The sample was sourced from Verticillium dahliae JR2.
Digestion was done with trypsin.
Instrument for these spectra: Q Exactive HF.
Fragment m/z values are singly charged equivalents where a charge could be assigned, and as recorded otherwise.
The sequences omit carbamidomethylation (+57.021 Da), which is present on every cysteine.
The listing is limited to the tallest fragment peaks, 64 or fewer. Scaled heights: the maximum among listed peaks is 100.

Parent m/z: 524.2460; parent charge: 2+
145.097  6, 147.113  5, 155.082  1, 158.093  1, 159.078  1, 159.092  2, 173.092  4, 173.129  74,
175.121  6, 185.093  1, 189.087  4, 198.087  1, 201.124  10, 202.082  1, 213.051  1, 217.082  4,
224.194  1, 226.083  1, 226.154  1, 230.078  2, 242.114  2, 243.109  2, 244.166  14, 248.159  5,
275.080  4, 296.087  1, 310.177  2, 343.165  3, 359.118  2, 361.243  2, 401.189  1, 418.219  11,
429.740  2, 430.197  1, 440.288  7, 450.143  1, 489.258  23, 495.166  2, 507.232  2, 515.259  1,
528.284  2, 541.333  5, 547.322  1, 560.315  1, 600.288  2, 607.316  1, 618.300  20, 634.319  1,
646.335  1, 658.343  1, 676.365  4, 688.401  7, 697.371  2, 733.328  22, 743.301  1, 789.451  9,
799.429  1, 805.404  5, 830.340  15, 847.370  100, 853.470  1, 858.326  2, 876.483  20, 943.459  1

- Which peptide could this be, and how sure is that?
  - SINDEAGWR: 99%

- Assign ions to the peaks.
  847.370 [y7], 173.129 [a2], 489.258 [y4], 733.328 [y6], 618.300 [y5], 830.340 [y7-17], 418.219 [y3], 201.124 [b2], 175.121 [y1], 343.165 [internal IND], 230.078 [internal ND], 359.118 [internal NDE], 159.092 [Imm-W], 600.288 [y5-18], 202.082 [internal ND-28], 158.093 [y1-17], 401.189 [y3-17], 430.197 [b4]

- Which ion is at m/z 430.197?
  You are looking at b4 at m/z 430.197, which corresponds to the first 4 residues (SIND), charge 1+.

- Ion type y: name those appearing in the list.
  y1, y3, y4, y5, y6 and y7.

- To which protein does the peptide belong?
  Phosphoserine phosphatase (BJF96_g6895, A0AA45AKM8), residues 148 to 156; it is shared, with other genes numbering 1.